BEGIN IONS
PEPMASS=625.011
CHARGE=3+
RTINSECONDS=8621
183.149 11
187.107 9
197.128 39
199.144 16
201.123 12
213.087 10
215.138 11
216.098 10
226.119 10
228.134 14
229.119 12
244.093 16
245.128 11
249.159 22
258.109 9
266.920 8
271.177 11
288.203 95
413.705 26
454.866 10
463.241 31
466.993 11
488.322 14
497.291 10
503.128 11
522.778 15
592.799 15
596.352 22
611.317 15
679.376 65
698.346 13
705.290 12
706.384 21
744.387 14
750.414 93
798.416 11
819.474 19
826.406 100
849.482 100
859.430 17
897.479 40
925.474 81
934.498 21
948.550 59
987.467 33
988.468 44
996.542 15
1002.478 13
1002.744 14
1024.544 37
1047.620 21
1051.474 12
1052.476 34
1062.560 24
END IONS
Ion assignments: y(2) at 288.203, y(5) at 679.376, y(6) at 750.414, y(7) at 849.482, y(8) at 948.550, y(9) at 1047.620, b(5) at 611.317, b(6) at 698.346, b(7) at 826.406, b(7)++ at 413.705, b(8) at 925.474, b(8)++ at 463.241, b(9) at 1024.544, y(2)-NH3 at 271.177, a(7) at 798.416, a(8) at 897.479, a(9) at 996.542, int(VV) at 199.144, int(ID-CO) at 201.123, int(PD) at 213.087, int(SQ) at 216.098, int(QV) at 228.134, int(ID) at 229.119
Call: ERIPDSQVVVAYIDLR, probability 99%
Formula: C83H137N23O26
Monoisotopic mass: 1872.0105 Da
Matched intensity: 63%
Bonds covered: 8 of 15
Protein match: Heterodisulfide reductase, subunit A (hdrA-1, Q8KE26)
Residues: 276-291
Organism: Chlorobaculum tepidum
Observed mass: 1872.011 Da
Order not fixed by the main ion series: E1-D5, Y12-D14, L15-R16

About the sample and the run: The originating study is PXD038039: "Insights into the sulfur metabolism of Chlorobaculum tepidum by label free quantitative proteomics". The sample under study is from Chlorobaculum tepidum TLS. Sample details: material: whole cell lysate; time: 40 hours post incubation. The proteins had been digested by trypsin. Fragmentation by HCD.